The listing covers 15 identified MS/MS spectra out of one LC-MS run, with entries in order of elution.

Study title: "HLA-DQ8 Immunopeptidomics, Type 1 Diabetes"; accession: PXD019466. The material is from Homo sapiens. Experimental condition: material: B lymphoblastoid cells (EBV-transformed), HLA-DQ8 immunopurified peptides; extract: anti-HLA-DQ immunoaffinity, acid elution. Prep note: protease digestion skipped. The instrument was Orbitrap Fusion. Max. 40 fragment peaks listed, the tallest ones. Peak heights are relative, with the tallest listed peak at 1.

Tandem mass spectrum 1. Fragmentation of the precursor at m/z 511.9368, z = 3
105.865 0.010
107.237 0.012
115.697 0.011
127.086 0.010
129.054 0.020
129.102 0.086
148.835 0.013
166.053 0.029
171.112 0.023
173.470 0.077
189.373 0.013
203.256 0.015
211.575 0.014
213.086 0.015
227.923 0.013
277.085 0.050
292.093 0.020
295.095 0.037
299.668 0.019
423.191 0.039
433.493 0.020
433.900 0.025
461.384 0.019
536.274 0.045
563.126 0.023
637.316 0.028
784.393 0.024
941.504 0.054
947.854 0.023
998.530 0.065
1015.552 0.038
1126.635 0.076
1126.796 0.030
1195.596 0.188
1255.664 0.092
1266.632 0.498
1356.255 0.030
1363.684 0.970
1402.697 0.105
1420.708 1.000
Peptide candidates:
1) IGPASRSVETLKEM[Oxidation] (firm)
Matched peaks: y1 166.053, b2 171.112, y2-H2O 277.085, y2 295.095, y3 423.191, y4 536.274, y5 637.316, b10 998.530, y10 1195.596, y11 1266.632, y12 1363.684, y13-H2O 1402.697, y13 1420.708

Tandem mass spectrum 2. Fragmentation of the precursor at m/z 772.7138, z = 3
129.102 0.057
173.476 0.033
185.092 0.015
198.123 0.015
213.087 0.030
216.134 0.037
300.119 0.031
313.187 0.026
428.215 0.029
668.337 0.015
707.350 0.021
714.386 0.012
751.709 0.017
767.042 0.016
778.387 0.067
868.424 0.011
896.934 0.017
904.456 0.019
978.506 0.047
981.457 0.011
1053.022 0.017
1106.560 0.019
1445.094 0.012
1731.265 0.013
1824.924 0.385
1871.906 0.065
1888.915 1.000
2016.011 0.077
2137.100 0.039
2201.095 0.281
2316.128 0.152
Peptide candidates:
1) DPSKPGGNVEGATQSLAEQM[Oxidation]RK (good)
Matched peaks: y1-H2O 129.102, a2 185.092, SK-H2O internal 198.123, b2 213.087, SK internal 216.134, b3 300.119, PSK internal 313.187, b4 428.215, y12 2+ 668.337, y5 707.350, y6-CH4SO 714.386, prec-NH3 3+ 767.042, y6 778.387, y8 978.506, b10 981.457, y9 1106.560, y18-CH4SO 1824.924, y18-NH3 1871.906, y18 1888.915, y21-CH4SO 2137.100, y21 2201.095, prec 2316.128

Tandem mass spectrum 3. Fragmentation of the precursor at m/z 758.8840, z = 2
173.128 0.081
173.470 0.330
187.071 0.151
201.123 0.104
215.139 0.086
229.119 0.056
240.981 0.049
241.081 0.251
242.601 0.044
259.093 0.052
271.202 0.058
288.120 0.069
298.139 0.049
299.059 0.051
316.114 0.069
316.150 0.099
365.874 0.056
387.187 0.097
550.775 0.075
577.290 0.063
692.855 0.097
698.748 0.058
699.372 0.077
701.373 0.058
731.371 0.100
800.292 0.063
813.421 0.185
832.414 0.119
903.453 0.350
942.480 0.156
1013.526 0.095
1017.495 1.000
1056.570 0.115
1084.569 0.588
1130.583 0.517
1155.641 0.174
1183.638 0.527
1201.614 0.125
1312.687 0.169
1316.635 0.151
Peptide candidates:
1) VTDALNATRAAVEEG (firm)
Matched peaks: a2 173.128, y2-H2O 187.071, b2 201.123, VE internal 229.119, EE-H2O internal 241.081, EE internal 259.093, TDA internal 288.120, b3-H2O 298.139, y3-H2O 316.114, b3 316.150, b4 387.187, y7 731.371, y8 832.414, y9 903.453, b10 1013.526, y10 1017.495, b11 1084.569, y11 1130.583, a12 1155.641, b12 1183.638, y12 1201.614, b13 1312.687, y13 1316.635

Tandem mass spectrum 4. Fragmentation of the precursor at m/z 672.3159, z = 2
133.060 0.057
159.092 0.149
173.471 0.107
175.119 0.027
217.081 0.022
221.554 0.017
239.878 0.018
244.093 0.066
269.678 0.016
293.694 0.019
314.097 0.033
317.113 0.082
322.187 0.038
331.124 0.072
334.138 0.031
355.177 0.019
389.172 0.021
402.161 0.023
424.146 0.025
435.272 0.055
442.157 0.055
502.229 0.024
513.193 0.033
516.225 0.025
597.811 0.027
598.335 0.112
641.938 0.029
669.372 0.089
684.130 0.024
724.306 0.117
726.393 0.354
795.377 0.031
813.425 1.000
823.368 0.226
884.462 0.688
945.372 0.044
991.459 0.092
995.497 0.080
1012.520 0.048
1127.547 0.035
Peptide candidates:
1) ESDQASGAYIFR (firm)
Matched peaks: y1 175.119, b2 217.081, DQ internal 244.093, b3-H2O 314.097, y2 322.187, SDQ internal 331.124, SDQA internal 402.161, y3 435.272, b4-H2O 442.157, b5-H2O 513.193, y4 598.335, y5 669.372, y6 726.393, y7 813.425, y8 884.462, y9-NH3 995.497, y9 1012.520, y10 1127.547

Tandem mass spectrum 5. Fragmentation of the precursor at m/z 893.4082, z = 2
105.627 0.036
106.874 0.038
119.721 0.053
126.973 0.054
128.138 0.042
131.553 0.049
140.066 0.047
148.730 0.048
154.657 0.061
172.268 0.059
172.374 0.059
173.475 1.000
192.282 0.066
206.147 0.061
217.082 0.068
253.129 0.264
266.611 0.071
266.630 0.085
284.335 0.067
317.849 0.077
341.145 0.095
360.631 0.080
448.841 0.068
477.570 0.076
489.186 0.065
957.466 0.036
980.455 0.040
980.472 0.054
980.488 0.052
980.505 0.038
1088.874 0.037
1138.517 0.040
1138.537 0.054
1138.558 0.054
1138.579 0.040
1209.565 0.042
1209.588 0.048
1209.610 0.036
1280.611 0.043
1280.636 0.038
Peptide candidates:
1) ESAAM[Oxidation]AASANIENSGLPH (good)
Matched peaks: b2 217.082, y2 253.129, b4-H2O 341.145, y9 980.472, y11 1138.558, y12 1209.588, y13 1280.611

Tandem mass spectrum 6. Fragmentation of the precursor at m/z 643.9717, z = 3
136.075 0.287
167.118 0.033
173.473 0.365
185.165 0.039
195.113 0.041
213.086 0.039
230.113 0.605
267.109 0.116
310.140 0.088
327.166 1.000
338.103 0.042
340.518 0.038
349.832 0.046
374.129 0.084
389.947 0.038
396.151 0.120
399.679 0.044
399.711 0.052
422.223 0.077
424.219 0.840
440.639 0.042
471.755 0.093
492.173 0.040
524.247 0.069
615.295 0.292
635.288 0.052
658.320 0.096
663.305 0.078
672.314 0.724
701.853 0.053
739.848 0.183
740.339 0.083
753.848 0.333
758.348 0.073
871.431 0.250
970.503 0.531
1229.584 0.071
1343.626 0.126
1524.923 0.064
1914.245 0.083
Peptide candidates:
1) [Acetyl]-SHEKSFLVSGDNYPPPN (firm)
Matched peaks: immonium Y 136.075, PP-CO internal 167.118, PP internal 195.113, y2-NH3 213.086, y2 230.113, b2 267.109, y3-NH3 310.140, y3 327.166, SGDN internal 374.129, b3 396.151, y4 424.219, b4 524.247, b11 2+ 615.295, b12-H2O 2+ 663.305, b12 2+ 672.314, b6-H2O 740.339, b13 2+ 753.848, b6 758.348, b7 871.431, b8 970.503, b11 1229.584, b12 1343.626

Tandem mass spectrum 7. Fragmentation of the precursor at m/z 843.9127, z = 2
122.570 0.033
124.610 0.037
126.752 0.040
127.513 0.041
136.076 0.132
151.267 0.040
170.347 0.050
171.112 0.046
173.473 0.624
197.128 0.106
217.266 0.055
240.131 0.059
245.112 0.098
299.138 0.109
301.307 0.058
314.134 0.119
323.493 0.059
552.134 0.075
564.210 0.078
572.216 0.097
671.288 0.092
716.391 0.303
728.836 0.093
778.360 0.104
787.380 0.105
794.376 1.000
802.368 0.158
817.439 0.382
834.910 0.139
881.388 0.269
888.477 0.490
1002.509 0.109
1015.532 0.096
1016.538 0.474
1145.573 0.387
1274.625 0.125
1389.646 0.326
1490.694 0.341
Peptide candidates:
1) VPTDEEQATGLEREI (firm)
Matched peaks: GL internal 171.112, b2 197.128, PTD internal 314.134, PTDEE internal 572.216, b6 671.288, y6 716.391, b14 2+ 778.360, y14 2+ 794.376, y7 817.439, prec-H2O 2+ 834.910, y8 888.477, y9 1016.538, y10 1145.573, y11 1274.625, y12 1389.646, y13 1490.694

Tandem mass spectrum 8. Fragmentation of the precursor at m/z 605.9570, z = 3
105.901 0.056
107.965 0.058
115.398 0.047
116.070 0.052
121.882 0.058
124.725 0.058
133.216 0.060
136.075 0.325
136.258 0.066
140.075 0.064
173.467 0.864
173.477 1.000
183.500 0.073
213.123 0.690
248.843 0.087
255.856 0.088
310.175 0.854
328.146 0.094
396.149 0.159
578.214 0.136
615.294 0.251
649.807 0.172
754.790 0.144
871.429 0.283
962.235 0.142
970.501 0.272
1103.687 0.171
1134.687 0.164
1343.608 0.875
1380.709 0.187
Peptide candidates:
1) [Acetyl]-SHEKSFLVSGDNYPPP (firm)
Matched peaks: y1 116.070, immonium Y 136.075, y2 213.123, y3 310.175, b3 396.149, b11 2+ 615.294, b7 871.429, b8 970.501, b12 1343.608

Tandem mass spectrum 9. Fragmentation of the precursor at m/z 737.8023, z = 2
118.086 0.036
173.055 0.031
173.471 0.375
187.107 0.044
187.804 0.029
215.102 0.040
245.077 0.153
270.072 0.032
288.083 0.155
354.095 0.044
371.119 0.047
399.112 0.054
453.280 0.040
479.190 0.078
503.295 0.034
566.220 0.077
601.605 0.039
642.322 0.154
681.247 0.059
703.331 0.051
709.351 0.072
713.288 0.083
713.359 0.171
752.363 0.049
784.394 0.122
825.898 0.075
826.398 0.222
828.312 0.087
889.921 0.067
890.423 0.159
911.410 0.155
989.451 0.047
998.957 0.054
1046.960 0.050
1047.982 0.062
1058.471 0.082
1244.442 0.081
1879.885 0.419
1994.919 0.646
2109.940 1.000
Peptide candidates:
1) GDDEFDSPHEDIV (good)
Matched peaks: y1 118.086, b2 173.055, b3-H2O 270.072, b3 288.083, b4-H2O 399.112, y6 709.351, y8 911.410, y9 1058.471, b11 1244.442

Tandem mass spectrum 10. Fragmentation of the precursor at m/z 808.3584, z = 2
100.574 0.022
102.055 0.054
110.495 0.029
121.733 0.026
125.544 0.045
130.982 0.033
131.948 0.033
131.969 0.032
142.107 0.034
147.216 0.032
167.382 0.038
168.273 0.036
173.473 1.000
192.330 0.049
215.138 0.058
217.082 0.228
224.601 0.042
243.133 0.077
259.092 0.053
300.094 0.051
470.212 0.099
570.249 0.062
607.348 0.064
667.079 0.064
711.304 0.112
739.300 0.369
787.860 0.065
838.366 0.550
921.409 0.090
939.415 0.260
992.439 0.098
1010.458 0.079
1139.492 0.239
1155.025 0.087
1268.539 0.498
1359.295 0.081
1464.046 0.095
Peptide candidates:
1) DSNHDGIVTAEELES (good)
Matched peaks: immonium E 102.055, EL-CO internal 215.138, y2-H2O 217.082, EL internal 243.133, EE internal 259.092, b9 2+ 470.212, b11 2+ 570.249, a7 711.304, b7 739.300, b8 838.366, b9-H2O 921.409, b9 939.415, b10-H2O 992.439, b10 1010.458, b11 1139.492, b12 1268.539

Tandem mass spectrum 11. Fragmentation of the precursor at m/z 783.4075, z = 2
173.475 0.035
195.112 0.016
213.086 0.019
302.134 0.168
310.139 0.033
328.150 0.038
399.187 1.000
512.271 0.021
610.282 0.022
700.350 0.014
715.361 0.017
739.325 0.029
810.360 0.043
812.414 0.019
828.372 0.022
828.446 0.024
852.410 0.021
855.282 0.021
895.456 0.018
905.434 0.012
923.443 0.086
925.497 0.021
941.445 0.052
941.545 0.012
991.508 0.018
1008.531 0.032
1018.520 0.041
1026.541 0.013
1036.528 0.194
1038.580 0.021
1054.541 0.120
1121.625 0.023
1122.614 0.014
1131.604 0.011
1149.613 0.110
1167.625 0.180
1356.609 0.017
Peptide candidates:
1) EPKSGEEALIIPPDA (good)
Matched peaks: PP internal 195.112, PD internal 213.086, y3 302.134, PPD internal 310.139, y4 399.187, y5 512.271, b6-H2O 610.282, b7-H2O 739.325, b8-H2O 810.360, b8 828.372, b9-H2O 923.443, a10 1026.541, b10-H2O 1036.528, b10 1054.541, b11-H2O 1149.613, b11 1167.625

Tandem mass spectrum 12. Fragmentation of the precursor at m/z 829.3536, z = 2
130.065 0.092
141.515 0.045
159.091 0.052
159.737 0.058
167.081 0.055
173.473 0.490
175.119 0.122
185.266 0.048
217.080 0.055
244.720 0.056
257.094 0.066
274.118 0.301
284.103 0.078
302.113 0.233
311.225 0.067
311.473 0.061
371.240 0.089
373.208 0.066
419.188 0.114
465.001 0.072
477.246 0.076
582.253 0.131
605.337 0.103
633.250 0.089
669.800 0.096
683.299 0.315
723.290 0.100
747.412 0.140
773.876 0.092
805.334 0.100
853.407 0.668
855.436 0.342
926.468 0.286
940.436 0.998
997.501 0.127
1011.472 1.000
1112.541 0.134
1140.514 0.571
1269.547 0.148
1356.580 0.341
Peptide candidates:
1) DWSEEASGITYEDR (firm)
Matched peaks: immonium W 159.091, y1 175.119, SE internal 217.080, a2 274.118, b2-H2O 284.103, b2 302.113, y3 419.188, y4 582.253, y12-H2O 2+ 669.800, y5 683.299, y7 853.407, y8 940.436, y9 1011.472, y10 1140.514, y11 1269.547, y12 1356.580

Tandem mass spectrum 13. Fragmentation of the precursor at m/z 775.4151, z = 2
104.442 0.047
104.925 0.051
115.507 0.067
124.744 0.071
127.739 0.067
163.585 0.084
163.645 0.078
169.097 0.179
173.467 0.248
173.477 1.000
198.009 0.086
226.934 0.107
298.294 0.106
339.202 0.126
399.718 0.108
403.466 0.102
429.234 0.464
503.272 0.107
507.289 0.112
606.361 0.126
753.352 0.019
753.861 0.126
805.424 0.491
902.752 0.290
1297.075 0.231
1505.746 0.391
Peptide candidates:
1) PAPQIVQAASSAPALE (good)
Matched peaks: b2 169.097, y4 429.234, b5 507.289, b6 606.361

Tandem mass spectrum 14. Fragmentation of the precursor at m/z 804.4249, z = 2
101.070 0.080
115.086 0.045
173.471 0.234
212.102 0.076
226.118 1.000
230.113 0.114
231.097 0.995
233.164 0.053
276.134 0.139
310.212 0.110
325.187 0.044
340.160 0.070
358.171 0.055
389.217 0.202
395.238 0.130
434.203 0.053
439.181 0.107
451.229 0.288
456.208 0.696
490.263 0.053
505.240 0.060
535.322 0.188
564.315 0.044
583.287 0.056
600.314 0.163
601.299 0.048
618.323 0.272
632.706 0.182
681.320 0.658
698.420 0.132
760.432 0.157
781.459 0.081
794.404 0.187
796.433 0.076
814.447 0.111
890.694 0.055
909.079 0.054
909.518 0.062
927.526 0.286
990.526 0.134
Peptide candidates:
1) LFQTQPVIPQPQPD (firm)
Matched peaks: immonium Q 101.070, QT-H2O internal 212.102, QP internal 226.118, QT internal 230.113, y2 231.097, a2 233.164, FQ internal 276.134, PVI internal 310.212, QPV internal 325.187, QTQ-H2O internal 340.160, QTQ internal 358.171, b3 389.217, y4-NH3 439.181, PQPQ internal 451.229, y4 456.208, b4 490.263, FQTQ internal 505.240, PVIPQ internal 535.322, b5-H2O 600.314, b5-NH3 601.299, b5 618.323, y6 681.320, y7 794.404, b7-H2O 796.433, b7 814.447, b8-H2O 909.518, b8 927.526, y9 990.526

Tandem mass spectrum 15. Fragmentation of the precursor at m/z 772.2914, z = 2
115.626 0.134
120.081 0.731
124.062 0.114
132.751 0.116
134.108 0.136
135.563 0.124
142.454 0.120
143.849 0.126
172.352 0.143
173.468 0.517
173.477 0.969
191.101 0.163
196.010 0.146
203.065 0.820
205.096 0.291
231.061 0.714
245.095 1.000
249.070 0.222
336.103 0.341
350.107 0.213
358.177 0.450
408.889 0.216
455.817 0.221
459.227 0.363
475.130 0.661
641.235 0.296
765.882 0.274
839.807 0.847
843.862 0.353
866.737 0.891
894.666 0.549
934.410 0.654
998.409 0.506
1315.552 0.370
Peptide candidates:
1) DDEDAPM[Oxidation]ITGFSDD (good)
Matched peaks: immonium F 120.081, a2 203.065, b2 231.061, y2 249.070, y3 336.103, PM[Oxidation]I internal 358.177, PM[Oxidation]IT internal 459.227, b4 475.130, y6 641.235, y9-CH4SO 934.410, y9 998.409